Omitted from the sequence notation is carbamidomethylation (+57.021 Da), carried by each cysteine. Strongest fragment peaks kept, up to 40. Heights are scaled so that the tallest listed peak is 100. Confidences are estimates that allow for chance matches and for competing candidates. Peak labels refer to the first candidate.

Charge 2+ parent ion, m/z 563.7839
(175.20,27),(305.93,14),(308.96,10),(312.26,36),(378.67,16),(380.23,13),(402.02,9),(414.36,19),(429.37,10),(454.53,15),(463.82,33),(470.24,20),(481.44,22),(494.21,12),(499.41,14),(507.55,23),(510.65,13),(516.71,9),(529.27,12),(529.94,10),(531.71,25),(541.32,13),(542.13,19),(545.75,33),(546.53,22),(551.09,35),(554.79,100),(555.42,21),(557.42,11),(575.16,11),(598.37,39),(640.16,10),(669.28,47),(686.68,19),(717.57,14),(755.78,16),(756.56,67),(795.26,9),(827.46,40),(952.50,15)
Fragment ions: [(175.20, "y1"), (312.26, "y2"), (541.32, "y4"), (598.37, "y5"), (669.28, "y6"), (756.56, "y7"), (378.67, "y7++"), (827.46, "y8"), (414.36, "y8++"), (463.82, "y9++"), (507.55, "y10++"), (529.27, "b6"), (952.50, "b10"), (554.79, "prec-H2O++")]
Peptide candidates:
1. LSVASAGNDHR (0.99)
Mods: none | Elemental formula: C45H75N17O17 | Precursor error: +0.5 ppm | Share of listed intensity explained: 54% | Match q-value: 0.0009 | Species: Anaerotignum neopropionicum | Precursor neutral mass: 1125.553 Da | Residues whose order the peaks leave open: N8-D9

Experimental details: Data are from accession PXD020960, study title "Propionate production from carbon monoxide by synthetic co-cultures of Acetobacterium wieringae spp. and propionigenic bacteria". Species listed for the study: Acetobacterium wieringae and Anaerotignum neopropionicum DSM 3847. Sample conditions: strain: Acetobacterium wieringae strain JM + Anaerotignum neopropionicum DSM 3847; material: cell pellet; treatment: carbon monoxide with 20 mM acetate; medium: basal medium with 1 mM formate, 0.1 g/L yeast extract, 20 mM acetate, CO/N2/CO2 (50:30:20) headspace; time: day 4; extract: SDS lysate, in-gel trypsin digest; fraction: gel slice 1. The peptides result from digestion with trypsin. Note that the data were acquired on LTQ Orbitrap with CID fragmentation. MS2 resolution: low (0.5 m/z tolerance).